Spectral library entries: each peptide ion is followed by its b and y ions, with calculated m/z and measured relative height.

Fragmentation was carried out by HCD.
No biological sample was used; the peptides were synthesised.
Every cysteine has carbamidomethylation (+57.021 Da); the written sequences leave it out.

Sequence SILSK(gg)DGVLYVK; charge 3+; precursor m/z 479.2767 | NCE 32
{147.113, 579} y1 / {201.123, 999} b2 / {246.181, 559} y2 / {261.668, 20} y4++ / {314.207, 70} b3 /
{409.245, 569} y3 / {518.295, 290} y8++ / {522.329, 679} y4 / {561.811, 599} y9++ / {618.353, 320} y10++ /
{621.397, 90} y5 / {678.419, 509} y6 / {793.445, 929} y7 / {914.494, 20} b8 / {1035.583, 180} y8 /
{1122.615, 160} y9

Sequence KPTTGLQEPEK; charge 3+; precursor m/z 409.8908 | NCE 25
{147.113, 120} y1 / {187.108, 40} y3++ / {226.155, 70} b2 / {276.155, 50} y2 / {299.682, 50} b6++ /
{315.658, 70} y5++ / {327.203, 30} b3 / {363.711, 40} b7++ / {372.200, 20} y6++ / {373.208, 679} y3 /
{428.250, 20} b4 / {485.272, 999} b5 / {502.251, 290} y4 / {598.356, 509} b6 / {630.309, 350} y5 /
{726.414, 110} b7 / {743.393, 20} y6 / {800.415, 20} y7 / {855.457, 20} b8

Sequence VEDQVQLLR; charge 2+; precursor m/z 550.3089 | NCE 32
{175.119, 200} y1 / {229.118, 420} b2 / {288.203, 140} y2 / {344.145, 90} b3 / {401.287, 190} y3 /
{472.204, 90} b4 / {529.346, 529} y4 / {571.272, 30} b5 / {628.414, 420} y5 / {756.473, 260} y6 /
{871.500, 999} y7 / {1000.542, 290} y8

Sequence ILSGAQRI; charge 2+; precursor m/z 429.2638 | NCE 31
{132.102, 30} y1 / {227.175, 90} b2 / {288.203, 10} y2 / {363.716, 20} b7++ / {416.262, 20} y3 /
{487.299, 30} y4 / {544.320, 130} y5 / {631.352, 999} y6 / {726.426, 50} b7 / {744.436, 210} y7